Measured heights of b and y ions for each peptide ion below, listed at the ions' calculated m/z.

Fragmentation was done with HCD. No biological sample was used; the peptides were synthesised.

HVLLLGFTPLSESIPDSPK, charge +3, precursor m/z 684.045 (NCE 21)
[
147.113[27] <y1>
237.135[173] <b2>
244.166[403] <y2>
272.142[99] <y5^2+>
317.208[79] <b6^2+>
328.684[21] <y6^2+>
331.198[256] <y3>
350.219[83] <b3>
390.742[616] <b7^2+>
436.722[44] <y8^2+>
441.266[2463] <b8^2+>
446.225[69] <y4>
463.303[273] <b4>
480.238[237] <y9^2+>
489.792[521] <b9^2+>
536.780[28] <y10^2+>
543.277[3613] <y5>
546.334[521] <b10^2+>
576.387[530] <b5>
585.306[10000] <y11^2+>
589.850[461] <b11^2+>
633.408[1017] <b6>
635.830[1089] <y12^2+>
654.372[130] <b12^2+>
656.361[736] <y6>
697.888[423] <b13^2+>
709.364[14] <y13^2+>
737.875[19] <y14^2+>
743.393[1316] <y7>
754.430[61] <b14^2+>
780.477[1799] <b7>
794.417[39] <y15^2+>
872.436[853] <y8>
881.524[3723] <b8>
907.501[19] <y17^2+>
959.468[1797] <y9>
1072.552[310] <y10>
1091.661[270] <b10>
1169.605[1987] <y11>
1178.693[47] <b11>
1270.652[86] <y12>
1307.736[20] <b12>
1394.768[67] <b13>
1507.852[56] <b14>
]

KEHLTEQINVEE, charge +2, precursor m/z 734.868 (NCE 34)
[
148.060[3472] <y1>
258.145[1066] <b2>
277.103[2935] <y2>
369.693[527] <b6^2+>
376.171[992] <y3>
395.204[2600] <b3>
433.722[8569] <b7^2+>
490.264[5352] <b8^2+>
508.288[3743] <b4>
547.285[10000] <b9^2+>
596.820[3252] <b10^2+>
609.336[2262] <b5>
661.341[522] <b11^2+>
738.378[3044] <b6>
866.437[7285] <b7>
979.521[4060] <b8>
1093.564[5005] <b9>
1192.632[2041] <b10>
]

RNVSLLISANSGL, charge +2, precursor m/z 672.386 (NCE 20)
[
132.102[345] <y1>
189.123[489] <y2>
271.151[76] <b2>
276.155[1570] <y3>
370.220[456] <b3>
390.198[1512] <y4>
398.756[307] <b7^2+>
442.272[360] <b8^2+>
457.252[357] <b4>
461.235[865] <y5>
477.790[230] <b9^2+>
534.812[1045] <b10^2+>
548.267[5854] <y6>
570.336[1686] <b5>
578.328[5557] <b11^2+>
606.838[708] <b12^2+>
661.352[1815] <y7>
683.420[2983] <b6>
774.436[902] <y8>
796.504[10000] <b7>
883.536[1593] <b8>
887.520[225] <y9>
954.573[2347] <b9>
974.552[216] <y10>
1068.616[1694] <b10>
1155.648[345] <b11>
1212.670[302] <b12>
]

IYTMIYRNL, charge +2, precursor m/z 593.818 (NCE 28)
[
132.102[131] <y1>
246.145[149] <y2>
277.155[2312] <b2>
339.700[111] <y5^2+>
378.202[1273] <b3>
402.246[510] <y3>
405.221[97] <y6^2+>
455.744[152] <y7^2+>
509.243[335] <b4>
528.271[1522] <b8^2+>
537.276[120] <y8^2+>
565.309[2671] <y4>
622.327[72] <b5>
678.393[3174] <y5>
809.434[3015] <y6>
910.482[10000] <y7>
941.491[207] <b7>
1055.534[685] <b8>
1073.545[2021] <y8>
]

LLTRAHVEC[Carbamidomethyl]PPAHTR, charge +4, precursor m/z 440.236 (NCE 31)
[
175.119[2026] <y1>
207.116[1294] <y3^2+>
227.175[652] <b2>
276.167[2123] <y2>
291.161[1560] <y5^2+>
339.688[7729] <y6^2+>
346.714[1522] <b6^2+>
396.248[528] <b7^2+>
413.226[3899] <y3>
419.703[2133] <y7^2+>
460.769[1555] <b8^2+>
484.263[4500] <y4>
511.256[5503] <y13^3+>
533.759[615] <y9^2+>
540.785[6138] <b9^2+>
548.951[4756] <y14^3+>
555.361[264] <b5>
581.315[8799] <y5>
589.311[655] <b10^2+>
637.807[181] <y11^2+>
678.368[10000] <y6>
692.420[2483] <b6>
766.381[238] <y13^2+>
838.399[2089] <y7>
920.531[214] <b8>
967.441[1241] <y8>
1080.562[201] <b9>
]

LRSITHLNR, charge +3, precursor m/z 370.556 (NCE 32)
[
175.119[3057] <y1>
179.116[51] <b3^2+>
270.156[2405] <y4^2+>
270.192[931] <b2>
286.182[244] <b5^2+>
289.162[3347] <y2>
320.680[404] <y5^2+>
354.711[609] <b6^2+>
357.224[2026] <b3>
377.222[65] <y6^2+>
402.246[10000] <y3>
411.253[93] <b7^2+>
420.738[168] <y7^2+>
468.275[115] <b8^2+>
470.309[1978] <b4>
498.789[70] <y8^2+>
539.305[2783] <y4>
571.356[2910] <b5>
640.353[668] <y5>
708.415[378] <b6>
753.437[58] <y6>
840.469[52] <y7>
]

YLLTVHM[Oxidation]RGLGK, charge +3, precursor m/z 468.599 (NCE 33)
[
147.113[817] <y1>
204.134[1230] <y2>
277.155[3003] <b2>
317.218[181] <y3>
339.192[173] <y6^2+>
374.240[316] <y4>
390.239[128] <b3>
407.721[3450] <y7^2+>
457.255[2212] <y8^2+>
507.779[4609] <y9^2+>
530.341[634] <y5>
564.321[10000] <y10^2+>
620.863[2678] <y11^2+>
677.376[1301] <y6>
814.435[2006] <y7>
913.504[655] <y8>
1014.551[476] <y9>
]

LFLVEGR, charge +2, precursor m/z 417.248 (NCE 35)
[
175.119[1138] <y1>
232.140[2600] <y2>
261.160[2974] <b2>
360.706[57] <y6^2+>
361.183[2002] <y3>
374.244[193] <b3>
460.251[4629] <y4>
573.336[10000] <y5>
720.404[2585] <y6>
]

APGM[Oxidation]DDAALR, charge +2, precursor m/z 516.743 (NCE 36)
[
169.097[1687] <b2>
175.119[2217] <y1>
226.119[884] <b3>
288.203[569] <y2>
359.240[969] <y3>
373.154[291] <b4>
404.187[361] <y7^2+>
430.277[4646] <y4>
432.698[153] <y8^2+>
481.224[10000] <y9^2+>
488.181[48] <b5>
545.304[3601] <y5>
603.208[188] <b6>
660.331[4880] <y6>
674.245[220] <b7>
807.367[1498] <y7>
864.388[6641] <y8>
961.441[451] <y9>
]

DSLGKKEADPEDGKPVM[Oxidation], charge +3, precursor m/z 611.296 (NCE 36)
[
166.053[3901] <y1>
203.066[2759] <b2>
265.122[804] <y2>
316.150[317] <b3>
331.663[26] <y6^2+>
362.174[8354] <y3>
373.172[613] <b4>
379.706[162] <b7^2+>
415.224[1404] <b8^2+>
444.710[10000] <y8^2+>
472.738[4856] <b9^2+>
490.269[413] <y4>
501.267[264] <b5>
502.224[248] <y9^2+>
521.264[457] <b10^2+>
547.291[2330] <y5>
585.786[776] <b11^2+>
643.299[535] <b12^2+>
662.318[3584] <y6>
666.311[376] <y12^2+>
671.810[115] <b13^2+>
730.359[142] <y13^2+>
735.857[378] <b14^2+>
758.404[476] <b7>
758.869[958] <y14^2+>
784.384[170] <b15^2+>
791.360[1389] <y7>
815.411[275] <y15^2+>
829.441[1277] <b8>
833.918[150] <b16^2+>
888.413[2490] <y8>
944.468[2328] <b9>
1003.440[135] <y9>
1074.477[109] <y10>
1170.564[71] <b11>
1203.520[57] <y11>
1285.591[28] <b12>
]